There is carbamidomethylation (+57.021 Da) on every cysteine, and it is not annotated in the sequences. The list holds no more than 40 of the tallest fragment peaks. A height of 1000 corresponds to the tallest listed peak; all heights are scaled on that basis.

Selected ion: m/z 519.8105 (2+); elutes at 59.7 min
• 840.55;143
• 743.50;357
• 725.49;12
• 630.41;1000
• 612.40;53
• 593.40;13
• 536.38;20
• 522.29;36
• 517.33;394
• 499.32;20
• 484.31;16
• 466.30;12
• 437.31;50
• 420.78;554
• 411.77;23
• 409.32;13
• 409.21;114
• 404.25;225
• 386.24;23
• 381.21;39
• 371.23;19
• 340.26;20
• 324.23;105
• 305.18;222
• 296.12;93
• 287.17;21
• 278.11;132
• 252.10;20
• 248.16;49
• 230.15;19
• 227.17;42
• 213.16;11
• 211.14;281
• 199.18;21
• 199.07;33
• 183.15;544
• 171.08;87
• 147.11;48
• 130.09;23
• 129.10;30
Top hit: [-17.0265]-QSPLLKLEK
Match confidence: uncertain
Runners-up: [-17.0265]-QSPLKLLEK [outside chance]
The order of two neighbouring residues is in doubt.
Measured neutral mass: 1037.606 Da
Peak labels, taking the likeliest candidate:
- y1-H2O, 129.10
- y1-NH3, 130.09
- y1, 147.11
- a2, 171.08
- internal-PL-CO, 183.15
- b2, 199.07
- internal-LL-CO, 199.18
- internal-PL, 211.14
- internal-LL, 227.17
- b3-H2O, 278.11
- b3, 296.12
- internal-PLL, 324.23
- y3-H2O, 371.23
- a4, 381.21
- b4, 409.21
- y7-H2O²⁺, 411.77
- y7²⁺, 420.78
- internal-LKLE, 484.31
- y4-H2O, 499.32
- y4, 517.33
- b5, 522.29
- y5-H2O, 612.40
- y5, 630.41
- y6-H2O, 725.49
- y6, 743.50
- y7, 840.55

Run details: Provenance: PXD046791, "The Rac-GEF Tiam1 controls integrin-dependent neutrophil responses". Sample: Mus musculus. Sample details: material: neutrophils; treatment: fMLP; bait GST-Rac1-G15A; extract: GST-Rac1-G15A pull-down, high-pH reversed-phase fractions. Digestion: trypsin. Spectra from Orbitrap Fusion Lumos, fragmentation method HCD.